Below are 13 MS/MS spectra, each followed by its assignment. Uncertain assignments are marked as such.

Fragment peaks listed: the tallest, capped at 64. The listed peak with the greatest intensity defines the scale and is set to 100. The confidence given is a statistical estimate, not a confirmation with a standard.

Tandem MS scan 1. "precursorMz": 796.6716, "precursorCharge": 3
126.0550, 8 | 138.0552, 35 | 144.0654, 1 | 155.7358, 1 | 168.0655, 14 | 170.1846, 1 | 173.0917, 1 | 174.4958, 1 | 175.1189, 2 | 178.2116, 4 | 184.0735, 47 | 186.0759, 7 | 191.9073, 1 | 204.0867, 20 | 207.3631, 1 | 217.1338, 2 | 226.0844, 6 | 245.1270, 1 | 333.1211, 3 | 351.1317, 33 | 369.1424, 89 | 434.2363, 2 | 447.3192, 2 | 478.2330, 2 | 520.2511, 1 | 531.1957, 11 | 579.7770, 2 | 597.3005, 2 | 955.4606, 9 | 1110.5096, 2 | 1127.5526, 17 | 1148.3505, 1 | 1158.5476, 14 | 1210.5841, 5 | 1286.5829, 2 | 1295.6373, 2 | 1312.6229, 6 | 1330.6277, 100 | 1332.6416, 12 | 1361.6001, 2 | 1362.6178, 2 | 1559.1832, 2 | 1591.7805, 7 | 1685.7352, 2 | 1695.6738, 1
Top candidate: no reliable match

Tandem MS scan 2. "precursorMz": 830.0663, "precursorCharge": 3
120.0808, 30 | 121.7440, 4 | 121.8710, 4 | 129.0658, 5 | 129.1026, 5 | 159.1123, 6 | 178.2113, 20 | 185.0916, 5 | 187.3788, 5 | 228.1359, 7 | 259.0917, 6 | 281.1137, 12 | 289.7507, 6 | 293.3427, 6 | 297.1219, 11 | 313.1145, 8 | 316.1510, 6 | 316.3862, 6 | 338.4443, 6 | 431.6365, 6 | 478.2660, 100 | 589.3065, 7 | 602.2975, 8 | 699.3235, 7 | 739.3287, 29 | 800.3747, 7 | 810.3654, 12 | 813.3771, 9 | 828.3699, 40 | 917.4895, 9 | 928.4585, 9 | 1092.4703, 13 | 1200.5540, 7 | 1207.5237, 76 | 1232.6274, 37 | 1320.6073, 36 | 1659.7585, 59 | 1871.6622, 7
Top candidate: EGQEELAAVQIIDDDQQQPSFK
Confidence: 0.60
Marked peaks:
* 478.2660 = y4
* 1207.5237 = y10
* 1320.6073 = y11
* 828.3699 = b8
* 129.1026 = y1-H2O
* 589.3065 = y5-NH3
* 297.1219 = b3-H2O
* 739.3287 = b7-H2O
* 810.3654 = b8-H2O
* 800.3747 = a8
* 185.0916 = internal-PS
* 228.1359 = internal-VQ
* 259.0917 = internal-EE
* 120.0808 = imm(F)

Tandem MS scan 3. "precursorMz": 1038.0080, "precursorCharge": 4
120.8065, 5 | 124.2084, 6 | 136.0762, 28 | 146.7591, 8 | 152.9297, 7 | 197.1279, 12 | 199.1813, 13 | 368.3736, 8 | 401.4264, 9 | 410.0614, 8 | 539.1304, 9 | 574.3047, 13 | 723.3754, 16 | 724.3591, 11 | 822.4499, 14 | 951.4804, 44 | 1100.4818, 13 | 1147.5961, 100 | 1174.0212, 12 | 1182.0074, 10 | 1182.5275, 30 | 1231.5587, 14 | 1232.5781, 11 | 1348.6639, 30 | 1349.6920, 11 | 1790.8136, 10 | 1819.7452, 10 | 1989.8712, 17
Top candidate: LIPMTGEQSGNTITNSPPHGTEYYVISNPVEVFGTSSPK
Confidence: 0.60
Marked peaks:
* 723.3754 = y7
* 822.4499 = y8
* 951.4804 = y9
* 1147.5961 = y11
* 574.3047 = y11^2
* 1348.6639 = y13
* 724.3591 = b7-H2O
* 199.1813 = a2
* 197.1279 = internal-PV
* 136.0762 = imm(Y)

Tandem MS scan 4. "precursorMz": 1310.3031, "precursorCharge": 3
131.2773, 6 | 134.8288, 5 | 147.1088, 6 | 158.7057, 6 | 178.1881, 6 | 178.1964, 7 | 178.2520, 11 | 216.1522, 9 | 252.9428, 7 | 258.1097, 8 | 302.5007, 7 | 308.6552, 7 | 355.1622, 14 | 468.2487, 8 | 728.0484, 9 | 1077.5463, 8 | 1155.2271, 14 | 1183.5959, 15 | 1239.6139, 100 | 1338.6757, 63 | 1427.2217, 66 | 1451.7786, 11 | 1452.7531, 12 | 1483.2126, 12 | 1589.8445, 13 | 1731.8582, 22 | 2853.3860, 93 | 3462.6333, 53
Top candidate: LPEQPQQQQPGGQQQDHDTTVHIVGPFYSVQSAQR
Confidence: 0.60
Marked peaks:
* 1239.6139 = y11
* 1338.6757 = y12
* 1451.7786 = y13
* 468.2487 = b4
* 1077.5463 = b9
* 355.1622 = internal-PEQ

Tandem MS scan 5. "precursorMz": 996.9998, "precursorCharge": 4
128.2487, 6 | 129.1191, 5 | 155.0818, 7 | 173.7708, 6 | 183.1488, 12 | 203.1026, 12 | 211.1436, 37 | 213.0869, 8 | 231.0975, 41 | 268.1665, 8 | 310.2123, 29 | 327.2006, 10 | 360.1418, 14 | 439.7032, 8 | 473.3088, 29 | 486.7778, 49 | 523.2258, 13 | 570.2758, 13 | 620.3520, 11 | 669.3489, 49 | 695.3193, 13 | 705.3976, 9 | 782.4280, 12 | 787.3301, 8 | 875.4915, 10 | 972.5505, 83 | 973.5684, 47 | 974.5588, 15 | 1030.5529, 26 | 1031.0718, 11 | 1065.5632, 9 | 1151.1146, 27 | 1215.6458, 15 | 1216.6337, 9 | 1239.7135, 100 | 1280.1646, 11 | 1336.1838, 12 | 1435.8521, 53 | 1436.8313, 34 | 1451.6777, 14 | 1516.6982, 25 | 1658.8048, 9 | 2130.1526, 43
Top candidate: TEEPLVLGDTDEQEEGLATGEQHAPVPGLPGLTMPTKK
Confidence: 0.90
Marked peaks:
* 473.3088 = y4
* 705.3976 = y6
* 875.4915 = y8
* 972.5505 = y9
* 486.7778 = y9^2
* 1239.7135 = y12
* 620.3520 = y12^2
* 1435.8521 = y14
* 2130.1526 = y21
* 1065.5632 = y21^2
* 1658.8048 = y32^2
* 231.0975 = b2
* 360.1418 = b3
* 570.2758 = b5
* 669.3489 = b6
* 782.4280 = b7
* 213.0869 = b2-H2O
* 203.1026 = a2
* 155.0818 = internal-PG
* 183.1488 = internal-PL-CO
* 211.1436 = internal-PL
* 268.1665 = internal-APV
* 310.2123 = internal-PLV
* 327.2006 = internal-PTK

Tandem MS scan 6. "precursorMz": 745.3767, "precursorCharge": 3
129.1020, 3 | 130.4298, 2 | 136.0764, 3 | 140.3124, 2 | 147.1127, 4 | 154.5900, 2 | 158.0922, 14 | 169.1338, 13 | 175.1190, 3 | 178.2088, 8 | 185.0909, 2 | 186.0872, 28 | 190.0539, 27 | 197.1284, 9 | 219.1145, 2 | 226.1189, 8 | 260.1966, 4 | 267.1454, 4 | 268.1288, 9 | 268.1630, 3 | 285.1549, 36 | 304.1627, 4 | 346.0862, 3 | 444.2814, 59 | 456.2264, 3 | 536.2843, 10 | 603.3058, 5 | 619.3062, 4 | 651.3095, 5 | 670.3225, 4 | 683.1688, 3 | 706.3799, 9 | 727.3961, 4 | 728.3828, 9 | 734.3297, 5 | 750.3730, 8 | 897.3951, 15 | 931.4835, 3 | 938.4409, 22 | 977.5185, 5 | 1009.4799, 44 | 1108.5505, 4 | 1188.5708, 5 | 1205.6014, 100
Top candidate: TPHSLAVDAHDALDSSRGSVAK
Confidence: 0.30
Marked peaks:
* 147.1127 = y1
* 1205.6014 = y12
* 603.3058 = y12^2
* 536.2843 = b5
* 304.1627 = b6^2
* 706.3799 = b7
* 129.1020 = y1-H2O
* 1188.5708 = y12-NH3

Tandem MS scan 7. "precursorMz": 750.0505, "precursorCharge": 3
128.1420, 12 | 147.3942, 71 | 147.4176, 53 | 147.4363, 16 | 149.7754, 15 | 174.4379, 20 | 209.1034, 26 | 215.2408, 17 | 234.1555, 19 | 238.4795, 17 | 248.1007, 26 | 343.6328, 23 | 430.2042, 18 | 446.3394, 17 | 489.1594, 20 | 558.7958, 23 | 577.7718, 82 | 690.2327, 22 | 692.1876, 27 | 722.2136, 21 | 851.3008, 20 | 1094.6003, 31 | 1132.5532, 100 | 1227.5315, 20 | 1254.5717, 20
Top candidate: none found

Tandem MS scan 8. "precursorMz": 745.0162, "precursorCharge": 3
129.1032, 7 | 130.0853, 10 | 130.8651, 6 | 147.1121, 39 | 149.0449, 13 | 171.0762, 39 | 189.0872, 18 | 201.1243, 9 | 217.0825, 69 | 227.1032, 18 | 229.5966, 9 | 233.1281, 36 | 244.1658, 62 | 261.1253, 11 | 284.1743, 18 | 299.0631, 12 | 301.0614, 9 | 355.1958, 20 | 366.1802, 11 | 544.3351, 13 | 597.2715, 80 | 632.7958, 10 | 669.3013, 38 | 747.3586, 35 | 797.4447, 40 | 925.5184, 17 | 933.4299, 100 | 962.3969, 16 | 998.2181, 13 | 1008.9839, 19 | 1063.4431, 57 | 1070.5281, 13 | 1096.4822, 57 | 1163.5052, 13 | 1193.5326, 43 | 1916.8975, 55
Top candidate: unidentified

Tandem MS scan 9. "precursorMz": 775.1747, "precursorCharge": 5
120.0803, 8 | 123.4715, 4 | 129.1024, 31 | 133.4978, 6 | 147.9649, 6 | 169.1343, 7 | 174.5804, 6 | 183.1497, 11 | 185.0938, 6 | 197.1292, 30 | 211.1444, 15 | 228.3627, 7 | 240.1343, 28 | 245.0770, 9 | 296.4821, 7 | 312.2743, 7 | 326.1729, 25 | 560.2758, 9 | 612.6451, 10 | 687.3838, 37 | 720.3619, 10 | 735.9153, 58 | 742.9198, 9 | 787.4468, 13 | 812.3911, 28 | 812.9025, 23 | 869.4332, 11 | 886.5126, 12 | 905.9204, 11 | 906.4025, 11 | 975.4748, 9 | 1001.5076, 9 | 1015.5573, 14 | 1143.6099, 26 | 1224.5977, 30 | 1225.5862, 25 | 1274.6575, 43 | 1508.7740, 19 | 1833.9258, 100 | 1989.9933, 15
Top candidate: EKPVIEEKPEEEEDEIDPLDAYMQEVQQEVRK
Confidence: 0.90
Marked peaks:
* 787.4468 = y6
* 886.5126 = y7
* 1015.5573 = y8
* 1143.6099 = y9
* 1274.6575 = y10
* 1508.7740 = y12
* 812.3911 = y13^2
* 1833.9258 = y15
* 905.9204 = b15^2
* 129.1024 = y1-H2O
* 240.1343 = b2-H2O
* 326.1729 = internal-IDP
* 560.2758 = internal-PLDAY

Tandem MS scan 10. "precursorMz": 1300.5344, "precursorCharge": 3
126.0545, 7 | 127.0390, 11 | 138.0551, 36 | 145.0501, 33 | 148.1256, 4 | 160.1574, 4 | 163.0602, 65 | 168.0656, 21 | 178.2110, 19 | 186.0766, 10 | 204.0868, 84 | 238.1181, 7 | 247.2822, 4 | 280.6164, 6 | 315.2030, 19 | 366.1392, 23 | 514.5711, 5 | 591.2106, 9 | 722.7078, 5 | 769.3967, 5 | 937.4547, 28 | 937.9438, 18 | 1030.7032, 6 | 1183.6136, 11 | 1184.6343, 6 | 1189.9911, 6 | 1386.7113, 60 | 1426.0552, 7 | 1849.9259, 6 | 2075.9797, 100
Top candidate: not identified

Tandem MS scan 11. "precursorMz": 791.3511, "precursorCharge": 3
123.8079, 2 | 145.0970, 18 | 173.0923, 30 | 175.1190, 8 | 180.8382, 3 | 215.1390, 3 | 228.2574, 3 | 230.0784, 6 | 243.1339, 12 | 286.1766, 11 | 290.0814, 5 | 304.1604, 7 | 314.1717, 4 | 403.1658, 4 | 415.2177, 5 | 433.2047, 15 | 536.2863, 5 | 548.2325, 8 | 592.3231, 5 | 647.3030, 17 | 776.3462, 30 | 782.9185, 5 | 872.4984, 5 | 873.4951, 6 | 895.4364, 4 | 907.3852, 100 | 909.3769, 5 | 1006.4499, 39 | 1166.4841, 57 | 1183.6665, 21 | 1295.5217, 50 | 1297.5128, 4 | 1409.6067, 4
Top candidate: no confident match

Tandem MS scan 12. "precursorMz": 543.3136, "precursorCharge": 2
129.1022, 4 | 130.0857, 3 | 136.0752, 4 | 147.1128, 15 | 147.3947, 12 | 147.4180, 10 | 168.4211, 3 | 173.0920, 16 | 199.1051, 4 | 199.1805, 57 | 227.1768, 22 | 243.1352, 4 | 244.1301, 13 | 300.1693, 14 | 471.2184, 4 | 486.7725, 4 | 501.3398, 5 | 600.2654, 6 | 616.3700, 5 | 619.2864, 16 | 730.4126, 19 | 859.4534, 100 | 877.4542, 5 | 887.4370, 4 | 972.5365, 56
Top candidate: ILENDQLIK
Confidence: 0.98
Marked peaks:
* 147.1128 = y1
* 501.3398 = y4
* 616.3700 = y5
* 730.4126 = y6
* 859.4534 = y7
* 972.5365 = y8
* 486.7725 = y8^2
* 227.1768 = b2
* 129.1022 = y1-H2O
* 130.0857 = y1-NH3
* 199.1805 = a2
* 243.1352 = internal-LE
* 471.2184 = internal-NDQL

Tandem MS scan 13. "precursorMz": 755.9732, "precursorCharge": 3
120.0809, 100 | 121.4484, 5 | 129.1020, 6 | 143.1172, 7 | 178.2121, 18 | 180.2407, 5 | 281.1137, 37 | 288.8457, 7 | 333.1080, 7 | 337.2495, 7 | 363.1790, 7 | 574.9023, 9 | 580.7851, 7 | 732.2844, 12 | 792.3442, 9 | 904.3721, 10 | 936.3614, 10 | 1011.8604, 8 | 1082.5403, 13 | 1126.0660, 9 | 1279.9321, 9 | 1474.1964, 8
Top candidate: KDTDSYYQRM[Oxidation]QC[Carbamidomethyl]DHC[Carbamidomethyl]SR
Confidence: 0.35
Alternatives: KEEKEEEESDDDM[Oxidation]GFGLFD as its M+1 isotope, probability 0.20
Marked peaks for the first candidate: nothing assigned

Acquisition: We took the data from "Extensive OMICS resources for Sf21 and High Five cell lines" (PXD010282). Species listed for the study: Spodoptera frugiperda and Trichoplusia ni. Digestion was done with trypsin. Fragments with a clear isotope pattern were recalculated as singly charged ions.